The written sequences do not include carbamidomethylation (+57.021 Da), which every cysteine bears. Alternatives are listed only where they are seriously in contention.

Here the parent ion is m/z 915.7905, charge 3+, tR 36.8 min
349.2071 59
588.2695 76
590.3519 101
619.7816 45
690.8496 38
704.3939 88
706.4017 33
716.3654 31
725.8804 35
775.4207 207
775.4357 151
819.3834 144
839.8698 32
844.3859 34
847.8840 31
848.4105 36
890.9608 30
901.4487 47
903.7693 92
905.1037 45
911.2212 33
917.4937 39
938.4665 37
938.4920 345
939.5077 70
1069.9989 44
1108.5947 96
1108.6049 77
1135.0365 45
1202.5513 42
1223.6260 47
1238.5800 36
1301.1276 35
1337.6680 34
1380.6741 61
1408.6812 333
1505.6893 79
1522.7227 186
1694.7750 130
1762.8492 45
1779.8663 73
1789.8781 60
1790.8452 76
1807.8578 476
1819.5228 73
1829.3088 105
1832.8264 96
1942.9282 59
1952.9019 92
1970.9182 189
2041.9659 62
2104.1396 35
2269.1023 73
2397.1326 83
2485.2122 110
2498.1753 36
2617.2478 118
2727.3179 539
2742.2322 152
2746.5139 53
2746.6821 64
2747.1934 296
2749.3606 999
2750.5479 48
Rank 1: KMNVDKETYEGLNDGLYANLQTTK (confidence 99%)
Formula: C118H189N31O42S
Calculated monoisotopic mass: 2744.3327 Da
Error: +6.2 ppm
Explained intensity: 50%
Backbone bonds with an ion: 16 of 23
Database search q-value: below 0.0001
Measured neutral mass: 2744.350 Da
Stretches of unproven order: M2-D5, E7-E10, T23-K24
Fragment matches: y3 = 349.21 | b5 = 588.27 | y5 = 590.35 | b10^2+ = 619.78 | y6 = 704.39 | b6 = 716.37 | y13^2+ = 725.88 | y7 = 775.44 | b14^2+ = 819.38 | b15^2+ = 847.88 | y8 = 938.49 | b19-NH3^2+ = 1070.00 | y10 = 1108.59 | b20^2+ = 1135.04 | y11 = 1223.63 | b10 = 1238.58 | y12 = 1337.67 | a12 = 1380.67 | b12 = 1408.68 | b13-NH3 = 1505.69 | b13 = 1522.72 | b15 = 1694.78 | a16 = 1779.87 | b16-H2O = 1789.88 | b16-NH3 = 1790.85 | b16 = 1807.86 | a17 = 1942.93 | b17-H2O = 1952.90 | b17 = 1970.92 | b18 = 2041.97 | b20 = 2269.10 | b21 = 2397.13 | b22 = 2498.18 | y23 = 2617.25

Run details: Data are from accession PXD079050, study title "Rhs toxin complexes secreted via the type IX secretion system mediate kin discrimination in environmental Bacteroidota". Taxon: Chryseobacterium nematophagum. Conditions of this sample: material: culture supernatant (secreted proteins); time: overnight culture; extract: TCA precipitation. The proteins underwent trypsin digestion. The data come from timsTOF HT.